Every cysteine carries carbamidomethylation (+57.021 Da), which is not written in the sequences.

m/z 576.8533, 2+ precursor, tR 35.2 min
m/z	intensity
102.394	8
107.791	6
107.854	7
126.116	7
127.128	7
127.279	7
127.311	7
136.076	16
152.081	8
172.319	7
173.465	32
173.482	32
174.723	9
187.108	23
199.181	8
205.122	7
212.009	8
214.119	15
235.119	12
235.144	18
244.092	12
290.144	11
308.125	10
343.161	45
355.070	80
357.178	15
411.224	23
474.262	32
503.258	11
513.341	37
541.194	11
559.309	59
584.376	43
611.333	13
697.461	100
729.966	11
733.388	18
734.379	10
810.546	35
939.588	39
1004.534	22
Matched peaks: 513.341: y5; 584.376: y6 +A; 697.461: y7 +I; 810.546: y8 +I; 939.588: y9 +E; 214.119: b2 +VN; 343.161: b3 +E; 357.178: int NEI
Rank 1: VNEIIAPAVVK [secure, 99%]
Modifications: none; Elemental formula: C53H93N13O15; Calculated mass: 1151.6914 Da; Precursor mass error: +0.6 ppm; Backbone bonds with an ion: 5 of 10; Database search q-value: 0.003; Precursor neutral mass: 1151.692 Da; Specificity: one end was not made by the enzyme; Order taken from the database: V1-N2, P7-K11

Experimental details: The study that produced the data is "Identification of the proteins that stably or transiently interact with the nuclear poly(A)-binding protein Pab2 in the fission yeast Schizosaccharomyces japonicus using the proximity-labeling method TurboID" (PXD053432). The sample under study is from Schizosaccharomyces japonicus. Sample conditions: material: vegetative cells; genotype: parental strain (untagged); treatment: no bait (parental control); extract: streptavidin enrichment of biotinylated proteins. Protease used: trypsin. The instrument in this experiment was Orbitrap Fusion; ions were fragmented by HCD.